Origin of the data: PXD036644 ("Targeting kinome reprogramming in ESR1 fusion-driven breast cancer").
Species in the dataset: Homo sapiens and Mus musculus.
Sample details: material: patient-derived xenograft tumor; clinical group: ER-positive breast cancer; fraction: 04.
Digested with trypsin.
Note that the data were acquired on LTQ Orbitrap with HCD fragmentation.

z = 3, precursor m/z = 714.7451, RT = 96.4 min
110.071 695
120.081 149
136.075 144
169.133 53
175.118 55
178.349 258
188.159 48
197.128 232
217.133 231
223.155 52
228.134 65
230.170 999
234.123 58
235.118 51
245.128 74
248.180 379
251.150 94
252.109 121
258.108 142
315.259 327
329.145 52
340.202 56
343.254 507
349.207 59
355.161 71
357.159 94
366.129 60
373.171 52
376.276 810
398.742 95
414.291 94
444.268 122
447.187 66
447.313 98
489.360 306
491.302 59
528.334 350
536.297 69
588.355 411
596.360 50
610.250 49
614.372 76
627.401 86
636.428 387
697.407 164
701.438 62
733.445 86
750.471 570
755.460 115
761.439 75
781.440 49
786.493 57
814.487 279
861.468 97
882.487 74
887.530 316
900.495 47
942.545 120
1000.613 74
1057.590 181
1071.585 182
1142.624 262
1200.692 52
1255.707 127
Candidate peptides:
1) (tmt)-IPSSTVQEALHNFLK(tmt), probability 99%
Modified residues: a TMT 6/10/11-plex tag on the N-terminus and a TMT 6/10/11-plex tag on K15; Formula: C92[13C]8H162N22[15N]2O27; Theoretical neutral mass: 2141.2250 Da; Precursor mass error: -5.4 ppm; Backbone bonds with an ion: 11 of 14; Protein's organism: Homo sapiens
What each peak is:
H immonium: 110.071
F immonium: 120.081
LH-CO internal: 223.155
VQ internal: 228.134
cleaved tag: 230.170
LH internal: 251.150
HN internal: 252.109
QE internal: 258.108
a1+: 315.259
QEA internal: 329.145
b1+: 343.254
PSST internal: 373.171
y1+: 376.276
y5++: 444.268
y2+: 489.360
b4-H2O+: 596.360
b4+: 614.372
y3+: 636.428
b5-H2O+: 697.407
y4-NH3+: 733.445
y4+: 750.471
a6+: 786.493
b6+: 814.487
y5+: 887.530
y14++: 900.495
b7+: 942.545
y6+: 1000.613
b8+: 1071.585
b9+: 1142.624
y8+: 1200.692
b10+: 1255.707